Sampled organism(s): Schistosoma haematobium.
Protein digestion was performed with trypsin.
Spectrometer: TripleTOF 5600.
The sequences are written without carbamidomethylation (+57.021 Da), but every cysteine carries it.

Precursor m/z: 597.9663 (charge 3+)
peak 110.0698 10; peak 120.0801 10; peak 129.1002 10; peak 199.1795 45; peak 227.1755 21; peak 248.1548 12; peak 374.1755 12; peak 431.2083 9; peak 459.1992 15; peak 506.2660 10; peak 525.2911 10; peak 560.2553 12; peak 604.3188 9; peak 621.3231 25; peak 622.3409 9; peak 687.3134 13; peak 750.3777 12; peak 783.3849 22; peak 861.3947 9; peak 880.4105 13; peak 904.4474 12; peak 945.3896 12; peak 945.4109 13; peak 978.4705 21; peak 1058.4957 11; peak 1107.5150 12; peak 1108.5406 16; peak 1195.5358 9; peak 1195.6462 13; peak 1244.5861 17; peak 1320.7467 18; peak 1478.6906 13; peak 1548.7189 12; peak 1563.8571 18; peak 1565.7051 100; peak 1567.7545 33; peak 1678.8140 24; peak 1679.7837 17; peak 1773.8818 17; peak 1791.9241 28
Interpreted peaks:
621.3231 → y5
750.3777 → y6 +E
978.4705 → y8 +VE
1107.5150 → y9 +E
1244.5861 → y10 +H
1478.6906 → y12 +SF
1565.7051 → y13 +S
1678.8140 → y14 +L
227.1755 → b2 +LL
506.2660 → y4-H2O
861.3947 → y7-H2O
431.2083 → y7-H2O(2+)
687.3134 → y11-H2O(2+)
199.1795 → a2
459.1992 → internal SSFH
110.0698 → imm. H
120.0801 → imm. F
Peptide: LLSSFHEVEEPFETK
Conf.: near certain, 99%
Formula: C82H122N18O27; Precursor error: +2.4 ppm; Bonds covered: 8 of 14; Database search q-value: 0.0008; Order not fixed by the main ion series: S4-F5, V8-E9, P11-K15